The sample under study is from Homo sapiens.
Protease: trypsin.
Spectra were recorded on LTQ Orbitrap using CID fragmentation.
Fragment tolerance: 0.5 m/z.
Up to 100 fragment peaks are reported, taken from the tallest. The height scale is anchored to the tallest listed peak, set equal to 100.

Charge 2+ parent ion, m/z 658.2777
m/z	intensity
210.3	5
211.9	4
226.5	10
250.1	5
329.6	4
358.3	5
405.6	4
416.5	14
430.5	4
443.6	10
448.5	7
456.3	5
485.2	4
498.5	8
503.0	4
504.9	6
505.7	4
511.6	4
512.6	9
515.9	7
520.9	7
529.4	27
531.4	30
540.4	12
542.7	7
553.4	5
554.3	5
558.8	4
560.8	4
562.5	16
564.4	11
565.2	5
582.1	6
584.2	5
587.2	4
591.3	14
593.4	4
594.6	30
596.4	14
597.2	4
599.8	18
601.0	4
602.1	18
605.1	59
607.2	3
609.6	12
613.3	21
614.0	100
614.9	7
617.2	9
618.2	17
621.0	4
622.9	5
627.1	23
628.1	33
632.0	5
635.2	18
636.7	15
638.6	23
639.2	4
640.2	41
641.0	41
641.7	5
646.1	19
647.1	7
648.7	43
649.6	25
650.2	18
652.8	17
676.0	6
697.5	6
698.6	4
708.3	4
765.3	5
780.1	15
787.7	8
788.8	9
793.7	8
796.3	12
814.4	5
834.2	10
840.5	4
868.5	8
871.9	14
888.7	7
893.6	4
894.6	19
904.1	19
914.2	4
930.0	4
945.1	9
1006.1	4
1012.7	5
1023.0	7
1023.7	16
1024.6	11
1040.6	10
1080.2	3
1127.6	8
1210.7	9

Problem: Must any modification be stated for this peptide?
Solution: Negative.

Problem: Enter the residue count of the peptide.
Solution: Its length is 13 residues.

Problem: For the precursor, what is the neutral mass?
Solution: 1314.541 Da, where the mass equals 2 times (m/z − 1.00728).

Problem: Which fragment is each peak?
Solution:
- y6, 591.3
- y12 2+, 594.6
- b10, 1040.6
- b12 2+, 614.0
- b7-NH3, 708.3
- b8-NH3, 765.3
- a4, 358.3

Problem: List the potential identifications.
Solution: QASVHDSGEEGEA, 0.99

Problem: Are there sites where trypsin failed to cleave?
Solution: Count: 0.

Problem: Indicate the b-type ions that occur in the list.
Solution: b10 and b12.

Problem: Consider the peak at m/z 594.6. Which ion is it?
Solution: The ion observed at m/z 594.6 is y12 2+. It represents the last 12 residues (ASVHDSGEEGEA), charge 2+.

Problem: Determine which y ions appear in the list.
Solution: y6 and y12.